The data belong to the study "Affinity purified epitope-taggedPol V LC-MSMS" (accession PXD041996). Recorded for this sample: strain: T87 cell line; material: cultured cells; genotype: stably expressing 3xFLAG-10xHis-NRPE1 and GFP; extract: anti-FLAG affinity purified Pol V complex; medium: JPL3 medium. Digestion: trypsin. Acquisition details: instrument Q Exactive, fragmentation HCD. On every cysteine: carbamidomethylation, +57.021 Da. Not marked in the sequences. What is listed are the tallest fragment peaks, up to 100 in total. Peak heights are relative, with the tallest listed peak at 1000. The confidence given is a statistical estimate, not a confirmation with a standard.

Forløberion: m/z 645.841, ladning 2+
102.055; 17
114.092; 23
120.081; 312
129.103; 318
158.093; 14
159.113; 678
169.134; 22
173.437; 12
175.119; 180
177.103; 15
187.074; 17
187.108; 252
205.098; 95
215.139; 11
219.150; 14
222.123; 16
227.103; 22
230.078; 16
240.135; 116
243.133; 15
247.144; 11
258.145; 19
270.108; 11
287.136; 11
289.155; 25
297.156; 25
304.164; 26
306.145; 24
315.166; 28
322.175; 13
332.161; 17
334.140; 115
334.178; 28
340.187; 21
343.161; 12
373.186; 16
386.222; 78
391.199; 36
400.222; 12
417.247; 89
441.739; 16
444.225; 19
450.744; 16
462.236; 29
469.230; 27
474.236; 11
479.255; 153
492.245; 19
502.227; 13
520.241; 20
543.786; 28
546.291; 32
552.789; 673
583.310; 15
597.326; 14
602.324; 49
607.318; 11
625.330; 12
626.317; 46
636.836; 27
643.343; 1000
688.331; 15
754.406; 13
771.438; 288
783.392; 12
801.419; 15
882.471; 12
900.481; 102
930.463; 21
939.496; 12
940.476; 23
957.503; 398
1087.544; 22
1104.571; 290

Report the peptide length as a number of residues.
The peptide has 11 residues.

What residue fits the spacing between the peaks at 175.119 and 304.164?
The distance between the peaks is 129.045, which fits the residue mass of glutamate (E), 129.043.

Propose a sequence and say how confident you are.
SVFGEKPELER, probability 99%

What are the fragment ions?
643.343: y5
159.113: a2
552.789: y9^2+
957.503: y8
120.081: imm(F)
1104.571: y9
771.438: y6
187.108: b2
175.119: y1
479.255: y8^2+
240.135: int. EK-18
334.140: int. FGE
900.481: y7
205.098: int. FG
417.247: y3
386.222: y6^2+
602.324: y10^2+
626.317: y5-17
391.199: b4
546.291: y4
462.236: int. FGEK
543.786: y9-18^2+
334.178: b3
315.166: int. GEK
469.230: int. PELE
636.836: precursor-18^2+
304.164: y2
297.156: int. GEK-18
940.476: y8-17
1087.544: y9-17
227.103: int. PE
340.187: int. PEL
520.241: b5
492.245: a5
258.145: int. EK
102.055: imm(E)
373.186: b4-18
450.744: y7^2+
441.739: y7-18^2+
177.103: int. FG-28
243.133: int. EL
219.150: int. VF-28
158.093: y1-17
322.175: y5^2+
502.227: b5-18
754.406: y6-17
939.496: y8-18
882.471: y7-18
400.222: y3-17
625.330: y5-18
247.144: int. VF
215.139: int. EL-28
287.136: y2-17

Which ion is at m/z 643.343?
m/z 643.343 is assigned as y5, that is, the last 5 residues (PELER), charge 1+.